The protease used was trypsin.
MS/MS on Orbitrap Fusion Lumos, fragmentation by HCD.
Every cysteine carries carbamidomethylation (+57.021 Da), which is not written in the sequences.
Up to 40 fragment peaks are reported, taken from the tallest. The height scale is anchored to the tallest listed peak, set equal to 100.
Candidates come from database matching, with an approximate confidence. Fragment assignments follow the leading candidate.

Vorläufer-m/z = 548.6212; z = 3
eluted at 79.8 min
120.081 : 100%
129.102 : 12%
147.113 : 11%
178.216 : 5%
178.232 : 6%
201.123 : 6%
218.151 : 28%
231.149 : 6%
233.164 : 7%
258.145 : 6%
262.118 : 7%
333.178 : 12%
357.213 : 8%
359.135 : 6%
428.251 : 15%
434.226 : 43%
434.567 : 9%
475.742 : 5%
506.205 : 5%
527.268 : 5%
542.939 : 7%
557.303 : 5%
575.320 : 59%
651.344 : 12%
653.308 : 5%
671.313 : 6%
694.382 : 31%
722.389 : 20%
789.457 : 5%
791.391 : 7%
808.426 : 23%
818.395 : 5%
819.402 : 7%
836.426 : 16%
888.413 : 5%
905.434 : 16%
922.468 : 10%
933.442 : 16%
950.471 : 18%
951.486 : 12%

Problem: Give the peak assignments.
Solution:
m/z 147.113: y1+ +K
m/z 218.151: y2+ +A
m/z 333.178: y3+ +D
m/z 434.226: y4+ +T
m/z 694.382: y6+ +FL
m/z 808.426: y7+ +N
m/z 922.468: y8+ +N
m/z 258.145: b2+ +KE
m/z 357.213: b3+ +V
m/z 428.251: b4+ +A
m/z 575.320: b5+ +F
m/z 722.389: b6+ +F
m/z 836.426: b7+ +N
m/z 950.471: b8+ +N
m/z 475.742: b8++
m/z 129.102: y1-H2O+
m/z 201.123: y2-NH3+
m/z 791.391: y7-NH3+
m/z 905.434: y8-NH3+
m/z 557.303: b5-H2O+
m/z 819.402: b7-NH3+
m/z 933.442: b8-NH3+
m/z 542.939: p-NH3+++
m/z 262.118: int(FN)
m/z 120.081: immonium F

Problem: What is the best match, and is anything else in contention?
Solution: KEVAFFNNFLTDAK [near certain, 99%]

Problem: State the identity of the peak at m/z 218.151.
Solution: It is y2+ at m/z 218.151: the last 2 residues (AK), charge 1+.

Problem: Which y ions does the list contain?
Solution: y1, y2, y3, y4, y6, y7 and y8.

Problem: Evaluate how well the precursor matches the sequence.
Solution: The calculated m/z comes out at 548.6191, for an error of +3.8 ppm.

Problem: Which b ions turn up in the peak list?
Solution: b2, b3, b4, b5, b6, b7 and b8.